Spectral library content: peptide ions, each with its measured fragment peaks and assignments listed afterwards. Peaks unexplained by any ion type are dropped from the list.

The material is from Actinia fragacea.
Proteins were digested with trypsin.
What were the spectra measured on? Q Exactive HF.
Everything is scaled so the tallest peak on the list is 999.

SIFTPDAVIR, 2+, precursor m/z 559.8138
120.080, 434 Imm-F
173.128, 999 a2
175.118, 108 y1
199.107, 41 int. TP
201.122, 360 b2
221.127, 136 int. FT-CO
249.122, 112 int. FT
288.200, 44 y2
335.695, 203 y6++
458.306, 225 y4
573.332, 98 y5
670.385, 553 y6
771.431, 187 y7
900.484, 73 y8-H2O
918.500, 643 y8
Estimated probability: 99%

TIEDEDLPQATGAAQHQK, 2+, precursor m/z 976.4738
129.102, 54 y1-H2O
187.143, 283 a2
215.139, 223 b2
245.076, 137 int. ED
297.155, 60 int. PQA
344.181, 106 b3
412.228, 99 y3
459.207, 61 b4
489.145, 154 int. EDED
540.290, 59 y4
568.791, 131 y11++
685.266, 121 b6-H2O
703.274, 197 b6
739.381, 151 y7
840.427, 194 y8
911.459, 150 y9
1136.579, 999 y11
1249.663, 116 y12
1364.702, 67 y13
Estimated probability: 99%

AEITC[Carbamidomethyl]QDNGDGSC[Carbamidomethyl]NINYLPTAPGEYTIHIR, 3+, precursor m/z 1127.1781
136.075, 103 Imm-Y
173.092, 65 a2
175.119, 57 y1
181.097, 152 int. PT-H2O
199.107, 75 int. PT
201.086, 216 b2
243.134, 49 int. EI
252.133, 205 int. PTA-H2O
270.144, 107 int. PTA
284.123, 47 int. PGE
288.202, 69 y2
314.170, 122 b3
391.197, 73 int. INY
415.217, 115 b4
425.261, 91 y3
543.289, 354 y9++
578.808, 113 y10++
579.310, 124 y10++ M+1
639.391, 66 y5
677.857, 408 y12++
734.399, 115 y13++
802.451, 128 y6
988.528, 95 y8
1085.571, 854 y9
1104.426, 48 b10
1156.611, 141 y10
1257.650, 69 y11
1354.709, 999 y12
1467.791, 101 y13
Estimated probability: 99%

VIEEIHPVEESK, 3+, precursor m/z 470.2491
102.055, 168 Imm-E
110.071, 780 Imm-H
129.102, 731 y1-H2O
130.086, 163 y1-NH3
147.112, 312 y1
185.164, 961 a2
213.159, 144 b2
215.139, 196 int. IE-CO
234.144, 349 y2
243.133, 174 int. IE
251.150, 123 int. IH
259.092, 248 int. EE
372.175, 151 int. IEE
413.208, 150 y7++
455.212, 104 int. PVEE
492.228, 180 y4
509.234, 167 int. EEIH
589.786, 188 y10-H2O++
598.791, 174 y10++
688.349, 999 y6
825.410, 225 y7
Estimated probability: 99%

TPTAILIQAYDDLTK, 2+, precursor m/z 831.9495
147.112, 154 y1
171.112, 248 a2
199.107, 361 b2
248.159, 196 y2
252.133, 121 int. PTA-H2O
270.143, 205 int. PTA
282.143, 134 b3-H2O
286.174, 118 int. TAI
300.154, 169 b3
343.195, 94 a4
353.180, 343 b4-H2O
355.232, 180 int. LIQ
361.242, 118 y3
371.190, 784 b4
383.226, 252 int. PTAI
456.278, 251 a5
466.263, 242 b5-H2O
476.268, 213 y4
484.273, 483 b5
496.308, 176 int. PTAIL
569.361, 123 a6
579.345, 170 b6-H2O
591.296, 144 y5
597.357, 351 b6
754.353, 235 y6
825.393, 401 y7
935.439, 156 y8-H2O
936.426, 395 y8-NH3
953.453, 443 y8
1066.534, 805 y9
1179.617, 999 y10
1292.701, 339 y11
1363.742, 271 y12
1464.789, 180 y13
Estimated probability: 99%